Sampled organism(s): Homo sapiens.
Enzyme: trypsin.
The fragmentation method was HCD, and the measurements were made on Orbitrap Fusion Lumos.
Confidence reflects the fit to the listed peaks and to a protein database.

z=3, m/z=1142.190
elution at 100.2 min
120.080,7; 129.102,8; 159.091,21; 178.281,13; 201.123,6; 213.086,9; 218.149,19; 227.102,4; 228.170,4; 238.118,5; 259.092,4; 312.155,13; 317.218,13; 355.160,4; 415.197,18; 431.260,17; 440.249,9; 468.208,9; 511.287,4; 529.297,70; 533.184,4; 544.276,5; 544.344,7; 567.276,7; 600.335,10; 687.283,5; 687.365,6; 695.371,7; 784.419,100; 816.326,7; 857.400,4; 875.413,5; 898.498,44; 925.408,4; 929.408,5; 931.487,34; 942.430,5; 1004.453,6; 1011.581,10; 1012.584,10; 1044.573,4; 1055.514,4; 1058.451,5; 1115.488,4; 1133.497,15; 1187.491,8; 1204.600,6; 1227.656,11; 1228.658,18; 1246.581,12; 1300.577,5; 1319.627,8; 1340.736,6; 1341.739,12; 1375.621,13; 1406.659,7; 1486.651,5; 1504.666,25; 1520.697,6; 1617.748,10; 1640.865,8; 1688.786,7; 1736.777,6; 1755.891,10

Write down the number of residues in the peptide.
It has 31 residues.

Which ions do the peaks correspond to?
120.08 = immonium F; 201.12 = y2-NH3; 213.09 = int(PD); 218.15 = y2; 227.10 = int(PE); 228.17 = int(VK); 259.09 = int(EE); 312.16 = int(PDV); 317.22 = y3; 440.25 = int(PDVK); 468.21 = int(PSAPD); 511.29 = y5-H2O; 529.30 = y5; 544.28 = b5; 567.28 = int(PSAPDV); 600.34 = y6; 687.28 = int(PETTEE); 687.37 = y7; 784.42 = y8; 857.40 = b8-H2O; 875.41 = b8; 931.49 = y9; 1004.45 = b9; 1044.57 = y10; 1115.49 = b10-H2O; 1133.50 = b10; 1204.60 = y11; 1246.58 = b11; 1319.63 = y12; 1375.62 = b12; 1406.66 = y13; 1486.65 = b13-H2O; 1504.67 = b13; 1520.70 = y14; 1617.75 = b14; 1688.79 = b15; 1736.78 = y16

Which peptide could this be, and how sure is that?
IGFPETTEEELEEIASENSDC(cam)IFPSAPDVKA (99%)

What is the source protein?
Serine-threonine kinase receptor-associated protein (STRAP, Q9Y3F4), residues 320 to 350.